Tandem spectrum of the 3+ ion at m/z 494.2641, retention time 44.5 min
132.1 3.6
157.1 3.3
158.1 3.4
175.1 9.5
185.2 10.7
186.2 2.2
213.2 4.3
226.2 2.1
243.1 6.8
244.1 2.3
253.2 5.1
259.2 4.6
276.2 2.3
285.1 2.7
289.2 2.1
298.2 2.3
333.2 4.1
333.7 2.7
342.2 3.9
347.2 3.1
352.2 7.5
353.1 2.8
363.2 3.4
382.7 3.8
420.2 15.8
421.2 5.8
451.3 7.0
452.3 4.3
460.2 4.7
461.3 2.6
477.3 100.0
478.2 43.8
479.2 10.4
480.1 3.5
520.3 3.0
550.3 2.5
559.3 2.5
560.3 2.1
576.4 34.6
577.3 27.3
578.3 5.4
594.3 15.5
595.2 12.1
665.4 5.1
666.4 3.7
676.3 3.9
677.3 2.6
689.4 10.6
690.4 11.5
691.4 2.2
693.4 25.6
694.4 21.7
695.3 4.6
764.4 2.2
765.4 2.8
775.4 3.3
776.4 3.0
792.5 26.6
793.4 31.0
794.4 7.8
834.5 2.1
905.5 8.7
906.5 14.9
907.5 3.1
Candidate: NQVHDVVLVGGSTR
Confidence: 99%
Calculated monoisotopic mass: 1479.7794 Da
Matched intensity: 56%
Bonds covered: 11 of 13
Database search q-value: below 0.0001
Measured neutral mass: 1479.770 Da
What each peak is: 175.1 is y(1) | 276.2 is y(2) | 363.2 is y(3) | 420.2 is y(4) | 477.3 is y(5) | 576.4 is y(6) | 689.4 is y(7) | 243.1 is b(2) | 342.2 is b(3) | 594.3 is b(5) | 693.4 is b(6) | 792.5 is b(7) | 905.5 is b(8) | 157.1 is y(1)-H2O | 158.1 is y(1)-NH3 | 259.2 is y(2)-NH3 | 460.2 is y(5)-NH3 | 226.2 is b(2)-NH3 | 676.3 is b(6)-NH3 | 421.2 is y(4) iso1 | 478.2 is y(5) iso1

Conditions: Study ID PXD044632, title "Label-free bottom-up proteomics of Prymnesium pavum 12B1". Organism(s): Prymnesium parvum. Recorded for this sample: strain: 12B1; material: lyophilized cell pellet; extract: tryptic peptides (urea/SDS lysate). Protease used: trypsin. The fragmentation method was HCD, and the measurements were made on Orbitrap Fusion. The fragment scans are low resolution (about ±0.5 m/z).